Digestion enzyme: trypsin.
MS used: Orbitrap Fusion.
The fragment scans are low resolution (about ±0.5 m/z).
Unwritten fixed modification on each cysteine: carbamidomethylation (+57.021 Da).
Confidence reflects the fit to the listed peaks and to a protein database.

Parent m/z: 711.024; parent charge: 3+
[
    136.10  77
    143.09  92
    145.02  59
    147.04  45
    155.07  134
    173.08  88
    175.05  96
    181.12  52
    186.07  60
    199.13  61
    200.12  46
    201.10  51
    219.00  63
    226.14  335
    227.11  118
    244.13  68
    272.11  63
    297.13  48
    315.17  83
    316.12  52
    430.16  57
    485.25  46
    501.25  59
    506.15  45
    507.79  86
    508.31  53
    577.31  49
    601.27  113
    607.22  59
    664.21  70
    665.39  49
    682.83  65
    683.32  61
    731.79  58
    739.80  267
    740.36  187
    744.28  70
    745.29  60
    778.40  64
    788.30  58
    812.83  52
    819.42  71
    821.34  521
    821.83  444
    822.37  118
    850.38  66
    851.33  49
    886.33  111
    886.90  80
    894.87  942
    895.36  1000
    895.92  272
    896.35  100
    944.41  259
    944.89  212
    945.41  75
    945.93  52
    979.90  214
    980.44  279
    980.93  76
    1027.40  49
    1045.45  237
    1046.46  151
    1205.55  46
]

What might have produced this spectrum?
ATAVFYNYRPESNLATASR
Reliability: confident

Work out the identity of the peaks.
y15 2+ = 895.36, y14 2+ = 821.34, b3-H2O = 226.14, y17 2+ = 980.44, y13 2+ = 739.80, y16 2+ = 944.41, y10 = 1045.45, y10 M+1 = 1046.46, b2-H2O = 155.07, y11 2+ or y6-NH3 = 601.27, y15-NH3 2+ or y15-H2O 2+ = 886.33, y1 = 175.05, b2 = 173.08, y3-H2O or a4 = 315.17, Y immonium = 136.10, y8 = 819.42, y12 2+ = 682.83, a2 = 145.02